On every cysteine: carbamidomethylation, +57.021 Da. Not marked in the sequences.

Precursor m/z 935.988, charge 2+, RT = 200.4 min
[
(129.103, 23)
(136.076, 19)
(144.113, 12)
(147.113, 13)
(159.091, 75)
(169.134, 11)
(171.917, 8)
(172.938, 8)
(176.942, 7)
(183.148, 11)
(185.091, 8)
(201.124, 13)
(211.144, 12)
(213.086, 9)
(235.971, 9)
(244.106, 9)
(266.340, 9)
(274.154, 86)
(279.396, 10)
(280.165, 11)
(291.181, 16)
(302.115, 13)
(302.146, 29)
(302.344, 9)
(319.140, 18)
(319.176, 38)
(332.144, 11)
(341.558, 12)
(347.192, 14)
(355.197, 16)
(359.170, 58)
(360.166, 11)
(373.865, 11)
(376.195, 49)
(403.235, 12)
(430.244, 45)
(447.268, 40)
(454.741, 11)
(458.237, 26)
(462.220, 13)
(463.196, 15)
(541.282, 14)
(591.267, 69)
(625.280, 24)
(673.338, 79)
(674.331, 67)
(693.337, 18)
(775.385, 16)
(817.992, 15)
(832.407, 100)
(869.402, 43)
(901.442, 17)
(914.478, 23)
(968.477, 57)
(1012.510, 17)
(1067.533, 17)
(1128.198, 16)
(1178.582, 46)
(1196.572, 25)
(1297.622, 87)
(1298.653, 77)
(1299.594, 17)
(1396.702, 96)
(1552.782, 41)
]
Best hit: [Carbamyl]-KFGVVTEVVMIYDAEK
Assignment confidence: 0.75
Lower-ranked matches: K[Carbamyl]FGVVTEVVMIYDAEK, probability 0.25
The peaks do not settle the modification site.
From protein: DAZ-associated protein 1 (DAZAP1, Q96EP5); Location: 135-150; Organism: Homo sapiens; Measured neutral mass: 1869.961 Da
Assigned peaks (first sequence): [(129.103, "y(1)-18"), (136.076, "Y immonium"), (144.113, "a(1)"), (147.113, "y(1)"), (291.181, "a(2)"), (302.146, "b(2)-17"), (319.176, "b(2)"), (347.192, "y(3)"), (359.170, "b(3)-17"), (376.195, "b(3)"), (403.235, "int(FGVV)"), (458.237, "b(4)-17"), (462.220, "y(4)"), (625.280, "y(5)"), (869.402, "y(7)"), (968.477, "y(8)"), (1067.533, "y(9)"), (1178.582, "y(10)-18"), (1196.572, "y(10)"), (1297.622, "y(11)"), (1396.702, "y(12)"), (1552.782, "y(14)")]

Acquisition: Organism: Homo sapiens. Protein cleavage by trypsin. Acquired with HCD fragmentation.